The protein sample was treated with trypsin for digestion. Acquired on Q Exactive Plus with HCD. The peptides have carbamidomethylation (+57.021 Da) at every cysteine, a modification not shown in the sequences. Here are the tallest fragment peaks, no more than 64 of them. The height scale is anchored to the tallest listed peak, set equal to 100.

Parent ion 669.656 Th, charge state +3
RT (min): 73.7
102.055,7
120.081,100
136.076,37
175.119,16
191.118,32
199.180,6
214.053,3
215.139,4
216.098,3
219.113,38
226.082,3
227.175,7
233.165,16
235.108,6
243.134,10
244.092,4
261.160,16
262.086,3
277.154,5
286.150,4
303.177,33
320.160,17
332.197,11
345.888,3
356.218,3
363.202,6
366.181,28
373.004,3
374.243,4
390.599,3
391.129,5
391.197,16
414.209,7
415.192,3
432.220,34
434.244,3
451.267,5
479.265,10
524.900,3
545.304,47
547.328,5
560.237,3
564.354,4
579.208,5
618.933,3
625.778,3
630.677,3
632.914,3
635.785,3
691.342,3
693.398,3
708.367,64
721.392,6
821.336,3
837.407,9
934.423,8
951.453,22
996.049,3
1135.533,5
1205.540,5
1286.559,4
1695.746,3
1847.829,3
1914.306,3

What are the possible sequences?
#1 FAFLLESTM[+15.9949]NEYIEQR, confident, 99%

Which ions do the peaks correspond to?
mz,ion
120.081,imm F
708.367,y(5)
545.304,y(4)
219.113,b(2)
136.076,imm Y
432.220,y(3)
303.177,y(2)
191.118,a(2)
366.181,b(3)
951.453,y(7)
175.119,y(1)
261.160,int FL
233.165,int FL-CO
332.197,int AFL
243.134,int LE
479.265,b(4)
837.407,y(6)
934.423,y(7)-NH3
227.175,int LL
102.055,imm E
414.209,y(3)-H2O
721.392,b(6)
199.180,int LL-CO
451.267,a(4)
1135.533,y(9)-CH4SO
391.129,int M[+15.9949]NE
277.154,int YI
244.092,int NE
215.139,int LE-CO
374.243,int FLL
286.150,y(2)-NH3
1286.559,y(10)
226.082,int NE-H2O
691.342,y(5)-NH3
356.218,int LLE
415.192,y(3)-NH3
693.398,a(6)
216.098,int NE-CO
262.086,int M[+15.9949]N

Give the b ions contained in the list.
b2, b3, b4 and b6.

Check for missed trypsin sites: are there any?
Zero.

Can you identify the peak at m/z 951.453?
It is y(7) at m/z 951.453: the last 7 residues (NEYIEQR), charge 1+.

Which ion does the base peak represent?
For m/z 120.081, the assignment is imm F: the immonium ion of phenylalanine.